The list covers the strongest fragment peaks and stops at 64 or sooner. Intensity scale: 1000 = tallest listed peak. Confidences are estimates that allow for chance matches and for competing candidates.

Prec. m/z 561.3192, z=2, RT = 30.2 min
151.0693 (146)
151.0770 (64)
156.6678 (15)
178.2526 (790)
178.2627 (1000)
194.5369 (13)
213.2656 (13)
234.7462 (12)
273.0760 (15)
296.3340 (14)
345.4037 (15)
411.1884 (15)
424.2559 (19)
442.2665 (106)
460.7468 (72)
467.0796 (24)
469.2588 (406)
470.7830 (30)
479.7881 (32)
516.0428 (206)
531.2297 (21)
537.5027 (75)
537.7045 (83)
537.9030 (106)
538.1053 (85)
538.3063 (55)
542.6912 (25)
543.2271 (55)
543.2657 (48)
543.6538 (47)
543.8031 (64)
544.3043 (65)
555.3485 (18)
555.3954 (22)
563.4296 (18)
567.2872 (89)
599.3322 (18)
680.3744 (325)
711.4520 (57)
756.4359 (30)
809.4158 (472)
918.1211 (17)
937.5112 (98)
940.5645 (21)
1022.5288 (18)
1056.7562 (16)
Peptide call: ALKEIRTQY - near certain
Modifications: none; Cleavages seen: 6 of 8; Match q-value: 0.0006; Residues the ladder does not order: A1-L2, T7-Q8
Annotation:
151.0693 (146) none
151.0770 (64) none
156.6678 (15) none
178.2526 (790) none
178.2627 (1000) none
194.5369 (13) none
213.2656 (13) none
234.7462 (12) none
273.0760 (15) none
296.3340 (14) none
345.4037 (15) none
411.1884 (15) y3
424.2559 (19) b4-H2O
442.2665 (106) b4
460.7468 (72) y7-NH3^2+
467.0796 (24) none
469.2588 (406) y7^2+
470.7830 (30) b8^2+
479.7881 (32) none
516.0428 (206) none
531.2297 (21) none
537.5027 (75) none
537.7045 (83) none
537.9030 (106) none
538.1053 (85) none
538.3063 (55) none
542.6912 (25) none
543.2271 (55) none
543.2657 (48) none
543.6538 (47) none
543.8031 (64) none
544.3043 (65) none
555.3485 (18) b5
555.3954 (22) none
563.4296 (18) none
567.2872 (89) y4
599.3322 (18) none
680.3744 (325) y5
711.4520 (57) b6
756.4359 (30) none
809.4158 (472) y6
918.1211 (17) none
937.5112 (98) y7
940.5645 (21) b8
1022.5288 (18) none
1056.7562 (16) none

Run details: Source organism: Homo sapiens. Recorded for this sample: material: brain tumor tissue; clinical group: medulloblastoma; extract: HLA class I immunoprecipitation (W6/32). Prep note: protease digestion skipped. Tandem mass spectra were obtained on Orbitrap Fusion Lumos by means of CID fragmentation.